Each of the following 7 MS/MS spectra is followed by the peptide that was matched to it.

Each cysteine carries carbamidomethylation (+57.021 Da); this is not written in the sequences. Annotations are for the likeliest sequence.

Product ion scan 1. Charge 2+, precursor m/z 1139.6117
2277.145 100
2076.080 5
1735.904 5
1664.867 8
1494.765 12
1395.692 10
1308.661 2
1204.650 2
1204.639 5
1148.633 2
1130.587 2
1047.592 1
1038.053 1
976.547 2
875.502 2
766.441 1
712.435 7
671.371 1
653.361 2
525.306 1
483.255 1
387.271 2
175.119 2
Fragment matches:
y1 +R	175.119
y3 +LV	387.271
y6 +PLD	712.435
y7 +Y	875.502
y8 +T	976.547
y9 +A	1047.592
y10 +T	1148.633
y11 +C	1308.661
y12 +S	1395.692
y13 +V	1494.765
y15 +GI	1664.867
y16 +A	1735.904
b8	671.371
b12	1130.587
b6-H2O	525.306
b8-H2O	653.361
b9-H2O	766.441
Proposed peptide: LTAGSLAGIVSCTATYPLDLVR (99%)
Modified residues: only the fixed ones
Calculated mass: 2277.2039 Da
Explained intensity: 35%
Bonds covered: 13 of 21
Species: Nematostella vectensis
Order not shown by the fragments: L1-L6, P17-D19, L20-V21

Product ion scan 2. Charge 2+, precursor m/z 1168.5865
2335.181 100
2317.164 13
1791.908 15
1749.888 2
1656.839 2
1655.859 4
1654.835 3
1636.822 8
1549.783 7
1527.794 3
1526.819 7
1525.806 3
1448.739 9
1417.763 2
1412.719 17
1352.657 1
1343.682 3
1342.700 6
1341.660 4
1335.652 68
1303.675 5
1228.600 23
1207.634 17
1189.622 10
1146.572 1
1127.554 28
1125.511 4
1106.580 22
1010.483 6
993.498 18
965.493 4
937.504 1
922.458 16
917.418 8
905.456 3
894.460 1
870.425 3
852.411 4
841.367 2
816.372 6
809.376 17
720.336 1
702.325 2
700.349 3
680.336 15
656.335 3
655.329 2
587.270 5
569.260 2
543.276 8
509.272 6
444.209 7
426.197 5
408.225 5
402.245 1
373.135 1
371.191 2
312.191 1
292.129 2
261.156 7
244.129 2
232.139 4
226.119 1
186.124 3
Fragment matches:
y2 +GR	232.139
y4 +AV	402.245
y9	1010.483
y10 +D	1125.511
y12 +PL	1335.652
y13 +L	1448.739
y14 +T	1549.783
y15 +S	1636.822
y16 +L	1749.888
b5	587.270
b6 +L	700.349
b5-H2O	569.260
b8-H2O	870.425
int. TLP	312.191
int. QEL	371.191
int. DQE	373.135
int. LDTN	444.209
Proposed peptide: LTDQELSTLPLDTNTYEAVGR (90%)
Modified residues: none
Calculated mass: 2335.1543 Da
Explained intensity: 24%
Bonds covered: 9 of 20
Species: Nematostella vectensis
Order not shown by the fragments: L1-E5, P10-L11, T13-E17, A18-V19, G20-R21

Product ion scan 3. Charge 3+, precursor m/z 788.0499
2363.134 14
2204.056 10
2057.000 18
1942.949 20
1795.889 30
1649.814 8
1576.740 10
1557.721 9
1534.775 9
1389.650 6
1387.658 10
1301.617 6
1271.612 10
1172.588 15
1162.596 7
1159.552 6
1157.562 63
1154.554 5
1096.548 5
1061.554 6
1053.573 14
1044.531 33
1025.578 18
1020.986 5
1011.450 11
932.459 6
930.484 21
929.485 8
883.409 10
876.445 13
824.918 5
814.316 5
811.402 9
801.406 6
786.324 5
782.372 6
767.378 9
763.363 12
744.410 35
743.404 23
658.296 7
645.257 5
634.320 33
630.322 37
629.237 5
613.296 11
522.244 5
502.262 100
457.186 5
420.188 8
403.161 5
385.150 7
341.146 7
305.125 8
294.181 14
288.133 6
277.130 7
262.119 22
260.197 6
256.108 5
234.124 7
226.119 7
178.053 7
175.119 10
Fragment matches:
y2 +FK	294.181
y5 +PNE	634.320
y6 +E	763.363
y7 +L	876.445
y9 +GK	1061.554
y14(2+)	824.918
y15 +F	1795.889
y16 +F	1942.949
y17 +N	2057.000
y18 +F	2204.056
b4	420.188
y9-NH3	1044.531
b3-H2O	288.133
b4-NH3	403.161
p-NH3(3+)	782.372
int. EPN	341.146
Proposed peptide: ASFNFFDKDQTGKLEPNEFK (99%)
Modified residues: none
Calculated mass: 2361.1277 Da
Explained intensity: 26%
Bonds covered: 10 of 19
Order not shown by the fragments: A1-S2, D7-T11, G12-K13, P16-E18, F19-K20

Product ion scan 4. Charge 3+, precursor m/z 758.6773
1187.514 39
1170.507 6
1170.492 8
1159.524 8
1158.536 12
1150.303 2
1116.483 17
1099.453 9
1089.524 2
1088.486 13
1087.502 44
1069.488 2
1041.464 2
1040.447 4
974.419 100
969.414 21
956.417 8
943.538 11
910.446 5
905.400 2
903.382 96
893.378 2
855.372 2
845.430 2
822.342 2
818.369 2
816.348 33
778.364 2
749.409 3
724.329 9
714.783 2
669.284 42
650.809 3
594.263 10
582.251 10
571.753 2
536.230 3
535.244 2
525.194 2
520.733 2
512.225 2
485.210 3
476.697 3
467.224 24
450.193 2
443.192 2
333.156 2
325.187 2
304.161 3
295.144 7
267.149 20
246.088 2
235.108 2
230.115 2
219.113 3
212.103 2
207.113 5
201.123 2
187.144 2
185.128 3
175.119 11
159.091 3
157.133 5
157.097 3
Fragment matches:
y1 +R	175.119
y2 +E	304.161
y3 +Y	467.224
y4 +D	582.251
y5 +S	669.284
y6 +F	816.348
y7 +S	903.382
y8 +A	974.419
y9 +I	1087.502
y10 +A	1158.536
b2 +FF	295.144
b4 +DD	525.194
b6 +KA	724.329
b7 +M	855.372
b8 +N	969.414
b8(2+)	485.210
b9 +F	1116.483
b10 +A	1187.514
b10(2+)	594.263
b11(2+) +I	650.809
y3-NH3	450.193
y7-H2O(2+)	443.192
y8-H2O	956.417
y9-H2O	1069.488
y9-H2O(2+)	535.244
b8-NH3(2+)	476.697
b9-NH3	1099.453
b10-NH3	1170.492
a2	267.149
a9	1088.486
a10	1159.524
int. AI-CO	157.133
int. AI	185.128
int. SF-CO	207.113
int. FA	219.113
int. SF	235.108
int. MN	246.088
int. NFA	333.156
Proposed peptide: FFDDKAMNFAIASFSDYER (99%)
Modified residues: none
Calculated mass: 2273.0099 Da
Explained intensity: 89%
Bonds covered: 15 of 18
Species: Nematostella vectensis
Order not shown by the fragments: K5-A6

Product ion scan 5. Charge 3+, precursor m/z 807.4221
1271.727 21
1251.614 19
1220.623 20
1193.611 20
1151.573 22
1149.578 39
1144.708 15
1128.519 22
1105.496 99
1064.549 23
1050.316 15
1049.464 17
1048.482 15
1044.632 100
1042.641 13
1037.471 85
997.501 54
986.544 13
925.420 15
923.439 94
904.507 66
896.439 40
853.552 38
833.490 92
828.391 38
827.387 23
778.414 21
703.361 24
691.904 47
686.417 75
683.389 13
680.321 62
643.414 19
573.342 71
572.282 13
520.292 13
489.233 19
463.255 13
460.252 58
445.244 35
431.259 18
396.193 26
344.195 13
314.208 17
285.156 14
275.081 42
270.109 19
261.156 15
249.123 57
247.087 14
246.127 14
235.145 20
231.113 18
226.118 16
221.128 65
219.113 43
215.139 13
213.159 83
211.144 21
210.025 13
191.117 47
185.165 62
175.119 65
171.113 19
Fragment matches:
y4	460.252
y5 +I	573.342
y6 +I	686.417
y7 +F	833.490
y8 +A	904.507
y9 +C	1064.549
b2 +VI	213.159
b3 +T	314.208
a2	185.165
int. GPD	270.109
int. PLYD	489.233
int. PLYDTL	703.361
Proposed peptide: VITPLYDTLGPDACAFIINQAK (90%)
Modified residues: only the fixed ones
Calculated mass: 2419.2457 Da
Explained intensity: 27%
Bonds covered: 8 of 21
Species: Nematostella vectensis
Order not shown by the fragments: V1-I2, P4-A13, N19-K22

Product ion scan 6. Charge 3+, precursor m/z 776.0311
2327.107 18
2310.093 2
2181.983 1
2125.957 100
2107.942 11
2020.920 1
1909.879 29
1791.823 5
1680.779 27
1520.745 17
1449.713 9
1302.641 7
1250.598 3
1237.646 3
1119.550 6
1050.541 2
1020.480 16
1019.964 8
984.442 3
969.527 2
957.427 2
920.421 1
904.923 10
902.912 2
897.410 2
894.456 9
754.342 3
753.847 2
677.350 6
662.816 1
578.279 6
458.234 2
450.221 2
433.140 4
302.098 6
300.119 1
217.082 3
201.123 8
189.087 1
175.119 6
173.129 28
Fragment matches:
y1 +R	175.119
y11	1302.641
y12 +F	1449.713
y13 +A	1520.745
y14 +C	1680.779
y15(2+) +Q	904.923
y16 +T	1909.879
y17(2+) +E	1019.964
y18 +S	2125.957
b2 +TV	201.123
y15-NH3	1791.823
y17-H2O	2020.920
y18-H2O	2107.942
a2	173.129
int. TS	189.087
int. SE	217.082
Proposed peptide: TVSETQCAFTSSLGTFRYDR (90%)
Modified residues: only the fixed ones
Calculated mass: 2325.0696 Da
Explained intensity: 72%
Bonds covered: 9 of 19
Order not shown by the fragments: T1-V2, T10-D19

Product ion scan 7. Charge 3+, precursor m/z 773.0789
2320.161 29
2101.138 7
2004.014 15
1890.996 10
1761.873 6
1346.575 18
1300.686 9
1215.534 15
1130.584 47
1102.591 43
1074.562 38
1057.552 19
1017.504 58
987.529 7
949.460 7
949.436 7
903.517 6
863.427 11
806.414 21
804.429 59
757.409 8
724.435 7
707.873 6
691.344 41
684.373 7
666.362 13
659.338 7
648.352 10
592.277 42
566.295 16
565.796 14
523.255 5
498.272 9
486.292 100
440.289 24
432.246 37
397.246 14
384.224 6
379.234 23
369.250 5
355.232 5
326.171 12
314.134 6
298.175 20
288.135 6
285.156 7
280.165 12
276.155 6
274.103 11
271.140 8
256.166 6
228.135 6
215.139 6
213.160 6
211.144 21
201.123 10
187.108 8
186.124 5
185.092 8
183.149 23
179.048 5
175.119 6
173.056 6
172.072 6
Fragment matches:
y4	432.246
y5 +C	592.277
y6 +V	691.344
y7 +L	804.429
y10 +GNV	1074.562
y18	1890.996
b2 +SP	185.092
b3 +E	314.134
b8	863.427
b10 +PG	1017.504
b11 +I	1130.584
b11(2+)	565.796
b13 +IG	1300.686
b14(2+) +N	707.873
b15(2+) +V	757.409
a11	1102.591
int. GN	172.072
int. VL	213.160
int. GNV	271.140
int. IGN	285.156
int. IGNV	384.224
b11(2+)+i	566.295
Proposed peptide: SPELLHEGPGIIGNVLVCPTSK (99%)
Modified residues: only the fixed ones
Calculated mass: 2316.2148 Da
Explained intensity: 47%
Bonds covered: 13 of 21
Species: Nematostella vectensis
Order not shown by the fragments: S1-P2, L5-G8, P9-G10, P19-K22

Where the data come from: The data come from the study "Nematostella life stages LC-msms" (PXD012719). The sample originates from Nematostella vectensis. Enzyme used for proteolysis: trypsin. Spectra from Q Exactive. Peaks come from MaxQuant's processed lists, in which most multiply charged fragments are given as 1+.